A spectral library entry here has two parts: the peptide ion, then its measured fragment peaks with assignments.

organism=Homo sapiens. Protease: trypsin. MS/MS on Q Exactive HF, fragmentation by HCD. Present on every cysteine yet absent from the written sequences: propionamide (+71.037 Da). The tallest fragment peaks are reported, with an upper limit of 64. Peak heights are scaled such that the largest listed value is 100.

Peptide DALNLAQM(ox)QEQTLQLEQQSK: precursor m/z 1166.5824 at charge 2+
187.070 : 23 b2; 228.135 : 47 internal LN; 234.144 : 27 y2; 300.155 : 42 b3; 303.408 : 30; 362.205 : 37 y3;
414.198 : 65 b4; 443.192 : 35; 473.241 : 35 y4-NH3; 482.258 : 24; 490.266 : 56 y4; 518.282 : 50;
519.277 : 30; 527.285 : 62 b5; 542.262 : 36; 598.318 : 25 b6; 619.303 : 100 y5; 631.276 : 26;
632.371 : 27; 648.320 : 37; 732.394 : 100 y6; 734.356 : 58; 760.312 : 33; 777.335 : 25;
778.341 : 47; 842.431 : 25 y7-H2O; 843.423 : 43 y7-NH3; 856.380 : 26 b8-NH3; 860.447 : 86 y7; 873.415 : 46 b8;
874.404 : 29; 891.431 : 50; 973.534 : 68 y8; 1020.480 : 45; 1074.583 : 64 y9; 1096.605 : 34;
1097.617 : 48; 1131.531 : 26; 1134.549 : 31; 1148.561 : 78; 1149.536 : 45; 1157.035 : 42;
1185.609 : 28 y10-NH3; 1195.544 : 25; 1202.646 : 62 y10; 1331.686 : 69 y11; 1332.647 : 35; 1389.616 : 47;
1442.698 : 44 y12-NH3; 1459.742 : 61 y12; 1460.690 : 54; 1497.790 : 47; 1498.766 : 27; 1542.774 : 27 y13-CH4SO;
1606.768 : 66 y13; 1653.792 : 26; 1670.849 : 42; 1693.876 : 33; 1717.796 : 53 y14-NH3; 1734.817 : 59 y14;
1741.904 : 39; 1789.828 : 28; 1805.871 : 86 y15; 1806.836 : 41
Confidence: 0.99